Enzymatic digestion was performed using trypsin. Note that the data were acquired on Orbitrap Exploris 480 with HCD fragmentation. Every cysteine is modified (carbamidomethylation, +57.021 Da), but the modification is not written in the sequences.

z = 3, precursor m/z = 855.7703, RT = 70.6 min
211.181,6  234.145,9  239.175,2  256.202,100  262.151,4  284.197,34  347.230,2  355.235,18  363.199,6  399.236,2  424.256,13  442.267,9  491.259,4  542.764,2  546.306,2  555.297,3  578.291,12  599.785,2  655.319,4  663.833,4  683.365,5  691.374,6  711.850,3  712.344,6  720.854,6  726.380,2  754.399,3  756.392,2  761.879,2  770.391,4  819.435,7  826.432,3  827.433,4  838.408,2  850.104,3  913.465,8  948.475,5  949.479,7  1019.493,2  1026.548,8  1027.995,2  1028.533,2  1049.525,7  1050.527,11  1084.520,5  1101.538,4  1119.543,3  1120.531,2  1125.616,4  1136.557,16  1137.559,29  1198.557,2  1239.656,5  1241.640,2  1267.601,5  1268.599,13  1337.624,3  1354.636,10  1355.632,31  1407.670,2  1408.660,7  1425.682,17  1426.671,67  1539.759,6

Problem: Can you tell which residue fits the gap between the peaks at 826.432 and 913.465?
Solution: The residue mass of serine (S) is 87.032, which matches the gap of 87.033.

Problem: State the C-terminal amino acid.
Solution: K, lysine.

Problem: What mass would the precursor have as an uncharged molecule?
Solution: Applying (m/z − 1.00728) × 3 yields 2564.289 Da.

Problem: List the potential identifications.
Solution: RLEFHATNDNKNVLSGSTSFISK
Est. probability: 99%
Next best: none found

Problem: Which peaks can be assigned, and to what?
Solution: 234.145 = y2; 347.230 = y3; 399.236 = b3; 542.764 = b9^2; 546.306 = b4; 599.785 = b10^2; 655.319 = b11-17^2; 663.833 = b11^2; 683.365 = b5; 711.850 = b12-18^2; 712.344 = b12-17^2; 720.854 = b12^2; 754.399 = b6; 761.879 = b13-17^2; 770.391 = b13^2; 826.432 = y8; 850.104 = prec-17^3; 913.465 = y9; 1026.548 = y10; 1027.995 = b19-17^2; 1084.520 = b9; 1101.538 = b20-17^2; 1125.616 = y11; 1198.557 = b10; 1239.656 = y12; 1539.759 = b13

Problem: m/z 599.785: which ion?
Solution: Ion: b10^2. m/z: 599.785. Corresponds to the first 10 residues (RLEFHATNDN), charge 2+.

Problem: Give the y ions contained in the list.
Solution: y2, y3, y8, y9, y10, y11 and y12.

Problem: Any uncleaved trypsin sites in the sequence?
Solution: Total missed: 2 (after R1 and K11).

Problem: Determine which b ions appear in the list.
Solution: b3, b4, b5, b6, b9, b10, b11, b12 and b13.